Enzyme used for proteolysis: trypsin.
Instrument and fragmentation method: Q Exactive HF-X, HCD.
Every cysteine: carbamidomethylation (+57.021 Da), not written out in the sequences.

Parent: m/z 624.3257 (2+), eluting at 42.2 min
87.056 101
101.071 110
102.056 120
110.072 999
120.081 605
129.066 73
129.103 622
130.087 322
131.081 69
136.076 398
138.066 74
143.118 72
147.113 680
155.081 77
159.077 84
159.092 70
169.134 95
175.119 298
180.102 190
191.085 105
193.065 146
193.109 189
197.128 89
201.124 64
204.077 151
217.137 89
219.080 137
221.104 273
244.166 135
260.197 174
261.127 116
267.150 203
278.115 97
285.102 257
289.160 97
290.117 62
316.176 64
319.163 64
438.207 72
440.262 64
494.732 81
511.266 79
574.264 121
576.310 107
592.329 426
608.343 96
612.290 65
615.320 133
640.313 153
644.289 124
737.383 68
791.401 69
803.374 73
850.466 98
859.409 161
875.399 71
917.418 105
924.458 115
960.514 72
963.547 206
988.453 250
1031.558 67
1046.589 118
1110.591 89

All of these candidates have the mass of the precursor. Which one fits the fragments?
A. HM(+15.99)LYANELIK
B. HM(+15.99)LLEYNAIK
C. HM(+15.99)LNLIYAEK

Option B, HM(+15.99)LLEYNAIK.

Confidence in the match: high, 99%
Fragment matches:
m/z 147.113: y1
m/z 260.197: y2
m/z 608.343: y5
m/z 737.383: y6
m/z 850.466: y7
m/z 963.547: y8
m/z 1110.591: y9
m/z 285.102: b2
m/z 511.266: b4
m/z 640.313: b5
m/z 803.374: b6
m/z 917.418: b7
m/z 988.453: b8
m/z 494.732: b8++
m/z 129.103: y1-H2O
m/z 130.087: y1-NH3
m/z 1046.589: y9-CH4SO
m/z 221.104: b2-CH4SO
m/z 924.458: b8-CH4SO
m/z 592.329: p-CH4SO++
m/z 615.320: p-H2O++
m/z 261.127: int(M(+15.99)L)
m/z 278.115: int(YN)
m/z 87.056: immonium N
m/z 102.056: immonium E
m/z 110.072: immonium H
m/z 136.076: immonium Y